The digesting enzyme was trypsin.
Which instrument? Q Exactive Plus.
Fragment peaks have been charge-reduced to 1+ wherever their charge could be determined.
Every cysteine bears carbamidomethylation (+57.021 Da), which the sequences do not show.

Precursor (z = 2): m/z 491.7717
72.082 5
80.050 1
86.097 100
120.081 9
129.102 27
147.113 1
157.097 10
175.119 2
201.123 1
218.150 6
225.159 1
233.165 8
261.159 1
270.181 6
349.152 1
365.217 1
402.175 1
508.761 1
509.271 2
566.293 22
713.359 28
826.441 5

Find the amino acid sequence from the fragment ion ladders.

At charge 2+, a precursor m/z of 491.7717 gives a neutral mass of 981.529 Da.

y series, C-terminal end first, starting from the mass of water plus a proton (19.018):
y1 147.113: +128.095 = K
y2 218.150: +71.037 = A
y3 365.217: +147.067 = F
y5 509.271: +144.054 = perhaps G + S (order unknown)
y6 566.293: +57.022 = G
y7 713.359: +147.066 = F
y8 826.441: +113.082 = L/I
From the last y ion to the intact peptide (MH+): 156.10 = perhaps R, or G + V (order unknown)

From a start of one proton (1.007), the b ions read from the N-terminal end:
b ion 157.097: +156.090 = perhaps R, or G + V (order unknown)
b ion 270.181: +113.084 = L/I

Reading, N- to C-terminus: <gap 156.090>LFG<gap 144.054>FAK (unresolved stretches are given as masses). Mass does not tell L from I, so L stands for either.

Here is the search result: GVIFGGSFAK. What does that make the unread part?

GV accounts for the 156.090 gap (calc. 156.090).
GS accounts for the 144.054 gap (calc. 144.053).
Its calculated mass is 981.528 Da, and the precursor gives 981.529.

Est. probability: 99%
Peak labels: 147.11 [y1], 218.15 [y2], 365.22 [y3], 509.27 [y5], 566.29 [y6], 713.36 [y7], 826.44 [y8], 157.10 [b2], 270.18 [b3], 201.12 [y2-NH3], 129.10 [a2], 233.17 [IF-CO internal], 261.16 [IF internal], 349.15 [FGGS internal], 72.08 [imm. V], 86.10 [imm. L/I], 120.08 [imm. F]